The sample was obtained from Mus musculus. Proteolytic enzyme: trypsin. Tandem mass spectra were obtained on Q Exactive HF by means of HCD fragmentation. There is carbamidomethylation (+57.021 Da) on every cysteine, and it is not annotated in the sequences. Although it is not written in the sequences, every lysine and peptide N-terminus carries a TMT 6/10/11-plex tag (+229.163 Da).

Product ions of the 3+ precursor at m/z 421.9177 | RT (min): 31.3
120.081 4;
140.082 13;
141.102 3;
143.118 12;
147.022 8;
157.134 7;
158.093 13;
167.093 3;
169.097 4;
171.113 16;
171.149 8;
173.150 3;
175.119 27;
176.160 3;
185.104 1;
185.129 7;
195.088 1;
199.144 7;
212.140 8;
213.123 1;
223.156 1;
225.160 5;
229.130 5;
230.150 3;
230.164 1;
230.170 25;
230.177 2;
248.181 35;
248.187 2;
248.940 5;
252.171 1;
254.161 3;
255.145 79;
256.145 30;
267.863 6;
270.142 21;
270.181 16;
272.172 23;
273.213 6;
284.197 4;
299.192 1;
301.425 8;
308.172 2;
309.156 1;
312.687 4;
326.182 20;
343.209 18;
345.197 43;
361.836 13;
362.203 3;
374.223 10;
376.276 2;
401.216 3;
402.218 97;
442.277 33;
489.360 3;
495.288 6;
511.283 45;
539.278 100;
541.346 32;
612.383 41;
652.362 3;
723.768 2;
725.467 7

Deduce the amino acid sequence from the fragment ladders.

Precursor m/z 421.9177, charge 3+, neutral mass 1262.731 Da.

Start at 19.018 (water plus a proton) and follow the y series from the C-terminus:
y1 175.119: +156.101 = R
y2 272.172: +97.053 = P
y3 343.209: +71.037 = A
y4 442.277: +99.068 = V
y5 541.346: +99.069 = V
y6 612.383: +71.037 = A
y7 725.467: +113.084 = L/I
Difference between MH+ and the last y ion: 538.27 = an unread stretch

The b ions, taken from the N-terminus, build up from a proton (1.007):
b1 345.197: +344.190 = tentatively D, after taking off the terminal +229.16
b2 402.218: +57.021 = G
b3 539.278: +137.060 = H
b4 652.362: +113.084 = L/I

What the steps support is (344.190 Da)GHLAVVAPR; they leave the rest open. Any L could be I.

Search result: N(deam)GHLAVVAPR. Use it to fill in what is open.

- (tmt)-N(deam): calculated 344.190, observed 344.190
Total: 1262.730 Da calculated, 1262.731 Da from the precursor.

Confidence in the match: near certain
Annotation:
* 175.119 = y1
* 272.172 = y2
* 343.209 = y3
* 442.277 = y4
* 541.346 = y5
* 612.383 = y6
* 725.467 = y7
* 345.197 = b1
* 402.218 = b2
* 539.278 = b3
* 270.142 = b3 2+
* 652.362 = b4
* 362.203 = b5 2+
* 158.093 = y1-NH3
* 254.161 = y2-H2O
* 255.145 = y2-NH3
* 326.182 = y3-NH3
* 374.223 = a2
* 511.283 = a3
* 141.102 = int AP-CO
* 143.118 = int AV-CO
* 157.134 = int LA-CO
* 167.093 = int GH-CO
* 169.097 = int AP
* 171.113 = int AV
* 171.149 = int VV-CO
* 185.129 = int LA
* 195.088 = int GH
* 199.144 = int VV
* 270.181 = int AVV
* 284.197 = int LAV
* 308.172 = int GHL
* 230.170 = intact tag